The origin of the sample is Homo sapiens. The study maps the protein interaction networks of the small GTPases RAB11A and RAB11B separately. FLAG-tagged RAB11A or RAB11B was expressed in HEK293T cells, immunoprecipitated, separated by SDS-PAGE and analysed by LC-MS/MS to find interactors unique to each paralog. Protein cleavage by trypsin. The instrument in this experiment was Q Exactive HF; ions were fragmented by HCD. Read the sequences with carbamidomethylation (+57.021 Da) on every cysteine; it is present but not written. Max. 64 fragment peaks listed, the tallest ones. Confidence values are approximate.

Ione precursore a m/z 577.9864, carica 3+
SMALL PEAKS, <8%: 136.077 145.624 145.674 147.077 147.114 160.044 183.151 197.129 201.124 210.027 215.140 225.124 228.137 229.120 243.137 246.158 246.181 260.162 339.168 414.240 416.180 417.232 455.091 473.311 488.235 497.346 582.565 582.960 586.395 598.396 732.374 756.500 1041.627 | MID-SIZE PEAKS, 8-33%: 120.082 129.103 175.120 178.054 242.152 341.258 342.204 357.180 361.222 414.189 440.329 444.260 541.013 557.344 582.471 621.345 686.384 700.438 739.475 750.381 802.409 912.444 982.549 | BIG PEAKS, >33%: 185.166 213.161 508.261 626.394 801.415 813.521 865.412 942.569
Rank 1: KLVVGELQDELM[Oxidation]SVR
Posterior probability: 0.99
Mods: oxidation on M12 | Mass error: +7.9 ppm | Intensity explained: 44% | Backbone bonds with an ion: 11 of 14 | Protein match: EVI5-like protein (EVI5L, Q96CN4) | Residues: 552-566 | Organism: Homo sapiens | Observed mass: 1730.937 Da | Order not fixed by the main ion series: K1-V3, S13-V14
Peak annotations:
175.120	y1
341.258	b3
357.180	internal LQD
361.222	y3
440.329	b4
444.260	y4-64
488.235	y8-18^2
497.346	b5
508.261	y4
557.344	y5-64
598.396	a6
621.345	y5
626.394	b6
686.384	y6-64
732.374	y6-18
739.475	b7
750.381	y6
801.415	y7-64
865.412	y7
982.549	b9